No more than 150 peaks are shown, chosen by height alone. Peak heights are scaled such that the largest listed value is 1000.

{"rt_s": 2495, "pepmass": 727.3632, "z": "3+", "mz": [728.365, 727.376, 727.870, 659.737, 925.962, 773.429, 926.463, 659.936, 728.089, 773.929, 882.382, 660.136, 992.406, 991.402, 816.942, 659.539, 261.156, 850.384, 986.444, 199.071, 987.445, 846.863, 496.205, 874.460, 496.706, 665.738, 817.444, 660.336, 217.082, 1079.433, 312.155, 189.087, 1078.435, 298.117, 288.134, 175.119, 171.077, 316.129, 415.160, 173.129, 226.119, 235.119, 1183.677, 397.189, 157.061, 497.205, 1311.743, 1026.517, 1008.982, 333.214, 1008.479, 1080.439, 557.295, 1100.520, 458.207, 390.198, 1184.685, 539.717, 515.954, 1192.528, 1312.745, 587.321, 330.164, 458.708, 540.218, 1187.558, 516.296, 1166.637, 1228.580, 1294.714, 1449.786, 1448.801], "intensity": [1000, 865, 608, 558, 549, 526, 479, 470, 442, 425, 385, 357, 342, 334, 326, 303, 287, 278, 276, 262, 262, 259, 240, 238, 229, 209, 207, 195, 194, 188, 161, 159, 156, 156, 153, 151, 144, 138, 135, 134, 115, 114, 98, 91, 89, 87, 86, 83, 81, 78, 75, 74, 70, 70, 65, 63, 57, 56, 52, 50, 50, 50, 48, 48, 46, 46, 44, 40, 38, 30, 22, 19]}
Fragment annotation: 261.156 = y2 +NK, 390.198 = y3 +E, 1183.677 = y10, 1311.743 = y11 +Q, 1448.801 = y12 +H, 773.429 = y13 2+ +P, 816.942 = y14 2+ +S, 874.460 = y15 2+ +D, 925.962 = y16 2+ +C, 217.082 = b2 +ES, 330.164 = b3 +L, 1166.637 = y10-NH3, 1294.714 = y11-NH3, 199.071 = b2-H2O, 312.155 = b3-H2O, 415.160 = b4-H2O, 1008.479 = b18-H2O 2+, 189.087 = a2, 773.929 = y13 2+ iso1, 817.444 = y14 2+ iso1, 926.463 = y16 2+ iso1, 1008.982 = b18-H2O 2+ iso1, 1184.685 = y10 iso1, 1312.745 = y11 iso1
Leading candidate: ESLCDSPHQNLSRPLLENK (very high)
Chemical formula: C91H150N28O32S
Monoisotopic mass: 2179.0692 Da
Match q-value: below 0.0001
Protein's organism: Mus musculus
Observed mass: 2179.068 Da

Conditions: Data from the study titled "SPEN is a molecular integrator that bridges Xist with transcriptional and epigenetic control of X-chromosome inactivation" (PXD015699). The sample was sourced from Mus musculus. Recorded for this sample: material: nuclear extract; extract: GFP-trap immunoprecipitate. Digestion: trypsin. The instrument in this experiment was Q Exactive HF-X; ions were fragmented by HCD.